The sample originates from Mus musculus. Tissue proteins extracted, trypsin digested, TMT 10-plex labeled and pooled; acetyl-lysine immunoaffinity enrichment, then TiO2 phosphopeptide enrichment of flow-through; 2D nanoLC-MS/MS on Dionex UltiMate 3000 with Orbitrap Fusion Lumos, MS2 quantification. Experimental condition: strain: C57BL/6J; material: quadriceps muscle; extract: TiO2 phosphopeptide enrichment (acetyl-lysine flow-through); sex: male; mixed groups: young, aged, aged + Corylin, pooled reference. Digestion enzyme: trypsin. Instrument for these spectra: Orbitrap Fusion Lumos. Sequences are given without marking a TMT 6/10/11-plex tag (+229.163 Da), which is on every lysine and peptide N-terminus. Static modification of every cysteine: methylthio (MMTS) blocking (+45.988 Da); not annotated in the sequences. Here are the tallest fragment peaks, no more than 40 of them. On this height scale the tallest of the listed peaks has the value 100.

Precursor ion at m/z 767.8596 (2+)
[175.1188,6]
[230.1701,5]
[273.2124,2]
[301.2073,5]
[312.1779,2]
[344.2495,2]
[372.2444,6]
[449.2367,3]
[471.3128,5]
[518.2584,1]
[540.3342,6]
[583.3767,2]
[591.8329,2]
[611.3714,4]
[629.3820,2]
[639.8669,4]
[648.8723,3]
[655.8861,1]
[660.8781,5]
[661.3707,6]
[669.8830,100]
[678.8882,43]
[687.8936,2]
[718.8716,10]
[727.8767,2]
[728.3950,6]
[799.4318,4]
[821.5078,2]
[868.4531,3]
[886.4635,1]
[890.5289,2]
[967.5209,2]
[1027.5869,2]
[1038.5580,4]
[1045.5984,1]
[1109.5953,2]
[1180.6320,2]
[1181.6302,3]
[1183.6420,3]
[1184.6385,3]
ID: AAVS[+79.9663]APLS[+79.9663]HHR (near certain)
PTMs: phosphorylation on S4 and phosphorylation on S8
Formula: C57[13C]4H102N19[15N]O22P2
Calculated mass: 1533.7057 Da
Share of listed intensity explained: 25%
Cleavages seen: 6 of 10
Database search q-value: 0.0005
Protein match: Histidine-rich calcium-binding protein (Hrc, Q9WVE4)
Residues: 588-598
Order not shown by the fragments: S4-S8
Peak assignments:
ion	m/z
y1	175.1188
tag ion	230.1701
a1	273.2124
b1	301.2073
y2	312.1779
a2	344.2495
b2	372.2444
y3	449.2367
b3	471.3128
y4-98	518.2584
b4-98	540.3342
b5-98	611.3714
parent-98^2+	718.8716
y6-98	728.3950
y7-98	799.4318
b7-98	821.5078